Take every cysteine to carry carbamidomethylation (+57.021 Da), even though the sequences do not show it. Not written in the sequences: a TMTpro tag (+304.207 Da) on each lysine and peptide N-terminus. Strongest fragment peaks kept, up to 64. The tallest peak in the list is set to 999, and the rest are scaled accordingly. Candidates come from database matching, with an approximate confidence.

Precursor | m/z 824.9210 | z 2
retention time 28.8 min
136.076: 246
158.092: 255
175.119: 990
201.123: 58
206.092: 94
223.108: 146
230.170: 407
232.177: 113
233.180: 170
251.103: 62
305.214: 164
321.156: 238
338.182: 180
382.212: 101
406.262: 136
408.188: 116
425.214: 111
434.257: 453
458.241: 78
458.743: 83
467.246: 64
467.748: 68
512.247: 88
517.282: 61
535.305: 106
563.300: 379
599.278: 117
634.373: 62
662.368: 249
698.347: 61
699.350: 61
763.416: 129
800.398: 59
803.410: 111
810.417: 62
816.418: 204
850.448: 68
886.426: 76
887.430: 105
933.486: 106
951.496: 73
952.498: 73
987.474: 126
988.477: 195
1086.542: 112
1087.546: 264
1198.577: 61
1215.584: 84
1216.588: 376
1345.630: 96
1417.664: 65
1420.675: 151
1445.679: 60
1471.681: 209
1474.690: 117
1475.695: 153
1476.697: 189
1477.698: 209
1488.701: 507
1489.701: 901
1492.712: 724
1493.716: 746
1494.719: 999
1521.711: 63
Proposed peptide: EEVTSTVSSSYR
Certainty: confident
Modifications: only the fixed ones
Formula: C63[13C]7H114N16[15N]2O27
Theoretical neutral mass: 1647.8276 Da
Cleavages seen: 11 of 11
Protein: Microtubule-associated protein 6 (Map6, Q63560)
Observed mass: 1647.827 Da
Matched peaks:
175.119  y1
434.257  b1
563.300  b2
158.092  y1-NH3
662.368  b3
136.076  Y immonium
321.156  y2-NH3
338.182  y2
305.214  whole tag
406.262  a1
763.416  b4
987.474  y9
599.278  y5
408.188  y3-NH3
1086.542  y10
425.214  y3
933.486  b6-H2O
535.305  a2
512.247  y4
1215.584  y11
886.426  y8
952.498  b6 M+1
951.496  b6
850.448  b5
634.373  a3
698.347  y6

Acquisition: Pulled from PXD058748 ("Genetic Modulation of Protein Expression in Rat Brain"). Source species: Rattus norvegicus. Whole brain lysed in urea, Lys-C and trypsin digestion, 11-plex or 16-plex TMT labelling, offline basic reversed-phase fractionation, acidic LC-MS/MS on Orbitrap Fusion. Experimental condition: material: whole brain. Proteins were proteolysed with trypsin. Which instrument and fragmentation? Orbitrap Fusion and HCD.